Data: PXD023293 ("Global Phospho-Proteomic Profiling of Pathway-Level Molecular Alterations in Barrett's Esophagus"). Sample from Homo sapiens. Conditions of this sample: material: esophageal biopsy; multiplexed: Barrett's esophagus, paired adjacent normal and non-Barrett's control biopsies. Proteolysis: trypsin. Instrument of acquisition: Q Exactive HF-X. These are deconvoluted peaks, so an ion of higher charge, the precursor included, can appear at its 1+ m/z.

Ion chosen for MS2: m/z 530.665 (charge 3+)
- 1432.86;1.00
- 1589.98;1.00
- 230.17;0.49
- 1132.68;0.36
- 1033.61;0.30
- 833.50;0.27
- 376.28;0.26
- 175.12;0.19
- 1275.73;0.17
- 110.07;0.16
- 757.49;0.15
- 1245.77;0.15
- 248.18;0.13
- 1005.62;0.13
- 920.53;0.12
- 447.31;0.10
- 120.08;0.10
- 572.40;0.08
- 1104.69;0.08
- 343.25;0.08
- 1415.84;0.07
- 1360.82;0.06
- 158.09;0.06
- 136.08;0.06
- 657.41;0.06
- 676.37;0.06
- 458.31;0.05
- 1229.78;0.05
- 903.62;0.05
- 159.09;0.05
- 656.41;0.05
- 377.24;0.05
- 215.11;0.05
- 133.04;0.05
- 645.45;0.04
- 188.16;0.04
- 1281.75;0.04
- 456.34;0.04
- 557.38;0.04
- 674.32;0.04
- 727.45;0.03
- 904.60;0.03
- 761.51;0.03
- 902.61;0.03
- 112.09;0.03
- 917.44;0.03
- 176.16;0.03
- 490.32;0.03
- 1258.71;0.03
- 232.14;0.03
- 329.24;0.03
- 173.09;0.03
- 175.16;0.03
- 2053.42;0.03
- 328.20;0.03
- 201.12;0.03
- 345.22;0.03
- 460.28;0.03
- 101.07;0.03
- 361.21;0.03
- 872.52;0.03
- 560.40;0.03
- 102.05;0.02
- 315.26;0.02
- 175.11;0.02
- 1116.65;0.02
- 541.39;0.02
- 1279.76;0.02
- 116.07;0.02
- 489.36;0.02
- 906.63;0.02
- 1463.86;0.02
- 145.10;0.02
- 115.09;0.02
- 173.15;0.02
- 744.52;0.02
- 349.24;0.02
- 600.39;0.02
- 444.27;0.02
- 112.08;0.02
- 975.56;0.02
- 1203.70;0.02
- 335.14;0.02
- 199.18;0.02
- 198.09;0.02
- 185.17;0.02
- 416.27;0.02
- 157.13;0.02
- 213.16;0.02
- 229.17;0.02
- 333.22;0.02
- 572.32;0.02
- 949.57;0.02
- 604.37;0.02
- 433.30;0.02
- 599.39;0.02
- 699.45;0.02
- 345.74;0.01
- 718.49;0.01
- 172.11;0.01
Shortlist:
1. [TMT6plex]-MK[TMT6plex]DSLVLLGR	99%
Theoretical neutral mass: 1588.9740 Da
Bonds covered: 9 of 9
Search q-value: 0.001
Protein match: Probable cytosolic iron-sulfur protein assembly protein CIAO1 (CIAO1, O76071)
Organism: Homo sapiens
Matched peaks:
- immonium R-NH3, 112.09
- y(1)-NH3, 158.09
- y(1), 175.12
- y(2)-NH3, 215.11
- whole tag, 230.17
- y(2), 232.14
- y(3)-NH3, 328.20
- a(1), 333.22
- y(3), 345.22
- b(1), 361.21
- y(4), 458.31
- y(5), 557.38
- y(7), 757.49
- b(3), 833.50
- y(8), 872.52
- b(4), 920.53
- a(5), 1005.62
- b(5), 1033.61
- a(6), 1104.69
- b(6), 1132.68
- y(9), 1229.78
- b(7), 1245.77
- precursor, 1589.98